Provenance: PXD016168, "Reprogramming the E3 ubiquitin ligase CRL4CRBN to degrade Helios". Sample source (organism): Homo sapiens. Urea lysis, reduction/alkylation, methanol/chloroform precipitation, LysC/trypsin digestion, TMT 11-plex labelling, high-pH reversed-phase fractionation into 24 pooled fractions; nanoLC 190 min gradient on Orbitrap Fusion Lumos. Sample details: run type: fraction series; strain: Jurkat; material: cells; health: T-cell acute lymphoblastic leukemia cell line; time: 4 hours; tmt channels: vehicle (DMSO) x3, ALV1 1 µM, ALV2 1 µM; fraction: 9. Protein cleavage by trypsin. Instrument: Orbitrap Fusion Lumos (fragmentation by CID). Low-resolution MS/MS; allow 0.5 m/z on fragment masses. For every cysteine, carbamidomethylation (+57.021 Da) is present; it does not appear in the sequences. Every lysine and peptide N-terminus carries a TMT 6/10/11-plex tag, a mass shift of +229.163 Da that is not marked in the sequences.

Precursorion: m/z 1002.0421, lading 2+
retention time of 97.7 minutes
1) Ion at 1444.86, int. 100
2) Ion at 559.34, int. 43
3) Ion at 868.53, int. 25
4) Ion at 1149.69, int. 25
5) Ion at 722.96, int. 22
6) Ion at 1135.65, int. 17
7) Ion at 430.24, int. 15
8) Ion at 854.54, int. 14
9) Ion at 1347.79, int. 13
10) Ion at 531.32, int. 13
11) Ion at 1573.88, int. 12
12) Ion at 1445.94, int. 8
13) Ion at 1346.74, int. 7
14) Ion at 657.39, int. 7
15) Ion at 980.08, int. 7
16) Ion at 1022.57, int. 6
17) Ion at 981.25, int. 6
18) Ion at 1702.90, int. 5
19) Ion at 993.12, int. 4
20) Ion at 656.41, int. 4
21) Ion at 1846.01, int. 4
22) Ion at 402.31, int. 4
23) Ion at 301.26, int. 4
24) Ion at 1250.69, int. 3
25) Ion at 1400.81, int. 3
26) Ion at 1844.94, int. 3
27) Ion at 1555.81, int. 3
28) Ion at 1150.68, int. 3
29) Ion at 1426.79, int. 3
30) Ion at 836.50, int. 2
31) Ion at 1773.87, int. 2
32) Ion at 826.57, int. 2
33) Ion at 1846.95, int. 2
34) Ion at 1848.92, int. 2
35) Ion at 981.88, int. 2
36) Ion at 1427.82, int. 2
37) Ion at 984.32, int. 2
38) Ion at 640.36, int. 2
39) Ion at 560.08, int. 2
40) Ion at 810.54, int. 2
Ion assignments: 657.39 y6 | 868.53 y8 | 1149.69 y11 | 1250.69 y12 | 1347.79 y13 | 1444.86 y14 | 722.96 y14++ | 1573.88 y15 | 1702.90 y16 | 301.26 b1 | 430.24 b2 | 559.34 b3 | 656.41 b4 | 854.54 b6 | 1022.57 b8 | 1135.65 b9 | 1346.74 b11 | 640.36 y6-NH3 | 1555.81 y15-H2O | 836.50 b6-H2O | 402.31 a2 | 531.32 a3 | 826.57 a6 | 993.12 prec-H2O++ | 1150.68 y11 M+1 | 1445.94 y14 M+1
Peptide candidates:
  AEEPPTPALPNPGQLSR	almost certain
Theoretical neutral mass: 2002.0686 Da; Precursor mass error: +0.5 ppm; Intensity explained: 90%; Bonds covered: 9 of 16; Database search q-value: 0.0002; Protein match: Pleckstrin homology domain-containing family O member 1 (PLEKHO1, Q53GL0); Residues: 291-307; Taxon: Homo sapiens; Stretches of unproven order: P7-A8, P10-N11, P12-R17